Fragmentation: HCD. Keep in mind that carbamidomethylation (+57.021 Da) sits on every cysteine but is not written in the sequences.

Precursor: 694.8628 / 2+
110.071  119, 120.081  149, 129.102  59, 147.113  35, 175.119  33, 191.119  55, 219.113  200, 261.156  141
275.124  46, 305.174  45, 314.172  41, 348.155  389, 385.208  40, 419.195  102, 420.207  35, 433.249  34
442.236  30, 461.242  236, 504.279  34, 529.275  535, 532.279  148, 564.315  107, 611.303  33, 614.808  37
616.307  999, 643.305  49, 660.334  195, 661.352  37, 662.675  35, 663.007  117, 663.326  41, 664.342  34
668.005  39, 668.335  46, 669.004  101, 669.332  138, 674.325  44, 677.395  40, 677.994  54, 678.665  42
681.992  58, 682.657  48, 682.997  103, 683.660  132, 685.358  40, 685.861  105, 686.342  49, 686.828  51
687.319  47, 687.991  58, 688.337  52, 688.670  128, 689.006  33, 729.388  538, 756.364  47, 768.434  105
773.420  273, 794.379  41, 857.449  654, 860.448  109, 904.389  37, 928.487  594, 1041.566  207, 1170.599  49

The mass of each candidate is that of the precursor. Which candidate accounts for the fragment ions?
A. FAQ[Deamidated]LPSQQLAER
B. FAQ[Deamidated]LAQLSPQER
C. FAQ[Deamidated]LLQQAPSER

Select B (FAQ[Deamidated]LAQLSPQER).

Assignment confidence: confident, 99%
Matched peaks: 616.307: y5; 857.449: y7; 928.487: y8; 729.388: y6; 529.275: y4; 348.155: b3; 773.420: b7; 461.242: b4; 1041.566: y9; 219.113: b2; 660.334: b6; 120.081: immonium F; 532.279: b5; 860.448: b8; 685.861: precursor-H2O²⁺; 191.119: a2; 686.342: precursor-NH3²⁺; 643.305: b6-NH3; 1170.599: y10; 314.172: internal AQ[Deamidated]L; 385.208: internal AQ[Deamidated]LA; 504.279: a5; 175.119: y1